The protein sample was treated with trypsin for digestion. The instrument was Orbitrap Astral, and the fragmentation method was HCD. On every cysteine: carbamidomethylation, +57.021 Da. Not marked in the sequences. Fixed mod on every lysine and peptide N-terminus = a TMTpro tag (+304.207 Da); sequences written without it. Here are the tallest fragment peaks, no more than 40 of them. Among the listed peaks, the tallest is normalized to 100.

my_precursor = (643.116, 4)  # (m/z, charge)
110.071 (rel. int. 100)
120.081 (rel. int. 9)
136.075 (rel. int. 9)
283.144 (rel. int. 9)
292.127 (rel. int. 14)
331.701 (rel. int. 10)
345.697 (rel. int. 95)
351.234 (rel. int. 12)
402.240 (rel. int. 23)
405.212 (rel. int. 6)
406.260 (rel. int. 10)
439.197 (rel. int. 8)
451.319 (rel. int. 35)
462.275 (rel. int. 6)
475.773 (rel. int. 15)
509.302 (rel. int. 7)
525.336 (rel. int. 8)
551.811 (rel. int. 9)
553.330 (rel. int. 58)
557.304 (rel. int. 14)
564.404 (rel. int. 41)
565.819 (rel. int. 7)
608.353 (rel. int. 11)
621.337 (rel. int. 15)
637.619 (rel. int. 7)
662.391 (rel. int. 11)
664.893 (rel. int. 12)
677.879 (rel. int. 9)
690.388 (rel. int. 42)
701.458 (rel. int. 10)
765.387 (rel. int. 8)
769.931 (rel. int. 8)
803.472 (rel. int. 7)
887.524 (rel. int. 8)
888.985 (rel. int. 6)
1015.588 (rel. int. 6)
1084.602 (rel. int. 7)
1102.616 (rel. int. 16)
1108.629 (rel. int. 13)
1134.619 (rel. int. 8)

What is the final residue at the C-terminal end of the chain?
Lysine, i.e. K.

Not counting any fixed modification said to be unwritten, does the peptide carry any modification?
No, nothing to report.

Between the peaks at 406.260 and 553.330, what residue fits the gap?
It works out to 147.070, which fits phenylalanine (F) (residue mass 147.068).

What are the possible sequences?
TFHIFYQLLSGAGEHLK
ID confidence: secure

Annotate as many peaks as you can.
ion	m/z
imm. H	110.071
b3²⁺	345.697
b2	553.330
b3	690.388
y2	564.404
y1	451.319
b4²⁺	402.240
y8	1102.616
b5²⁺	475.773
b7²⁺	621.337
internal-YQ	292.127
b6²⁺	557.304
y10²⁺	664.893
y3²⁺	351.234
y9²⁺	608.353
a3	662.391
y3	701.458
b1	406.260
imm. F	120.081
imm. Y	136.075
b8²⁺	677.879
y8²⁺	551.811
a2	525.336
internal-FYQ	439.197
y5	887.524
b4	803.472
y8-H2O	1084.602
internal-YQL	405.212
y7	1015.588

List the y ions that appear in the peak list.
y1, y2, y3, y5, y7, y8, y9 and y10.

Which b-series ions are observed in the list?
b1, b2, b3, b4, b5, b6, b7 and b8.